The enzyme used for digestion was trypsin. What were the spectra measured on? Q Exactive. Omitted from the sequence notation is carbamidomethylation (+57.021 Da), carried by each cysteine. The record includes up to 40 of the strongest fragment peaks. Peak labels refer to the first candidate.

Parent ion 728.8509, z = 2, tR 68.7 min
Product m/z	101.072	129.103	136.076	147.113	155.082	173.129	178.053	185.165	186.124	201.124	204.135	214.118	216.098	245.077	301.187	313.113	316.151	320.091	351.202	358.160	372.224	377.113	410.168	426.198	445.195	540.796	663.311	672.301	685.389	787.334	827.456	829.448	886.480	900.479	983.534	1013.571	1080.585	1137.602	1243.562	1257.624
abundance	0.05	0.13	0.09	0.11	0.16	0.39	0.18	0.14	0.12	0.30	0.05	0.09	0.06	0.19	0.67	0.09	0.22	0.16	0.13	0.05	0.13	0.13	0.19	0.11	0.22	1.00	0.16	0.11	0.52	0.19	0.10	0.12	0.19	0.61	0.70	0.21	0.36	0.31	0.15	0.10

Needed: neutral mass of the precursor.
Mass (neutral) 1455.687 Da, computed as (m/z − 1.00728) × 2.

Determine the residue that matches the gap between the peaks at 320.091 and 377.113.
Taking the difference yields 57.022, in agreement with glycine (G), residue mass 57.021.

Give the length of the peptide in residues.
Length: 15 residues.

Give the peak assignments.
- y11++, 540.796
- y10+, 983.534
- y3+, 301.187
- y11+, 1080.585
- y12+, 1137.602
- y9+, 886.480
- b5-CH4SO+, 410.168
- b8-CH4SO+, 663.311
- internal GP, 155.082
- b3+, 320.091
- y1-H2O+, 129.103
- internal PPGV, 351.202
- b4+, 377.113
- y1+, 147.113
- b4-CH4SO+, 313.113
- Q immonium, 101.072

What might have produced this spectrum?
GDM(ox)GPPGVPGFQGPK
Certainty: confident, 98%

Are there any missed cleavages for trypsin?
No site was missed.

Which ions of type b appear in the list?
b3 and b4.

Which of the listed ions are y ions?
y1, y3, y9, y10, y11 and y12.

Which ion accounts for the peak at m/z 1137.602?
Identity of m/z 1137.602: y12+ - the last 12 residues (GPPGVPGFQGPK), charge 1+.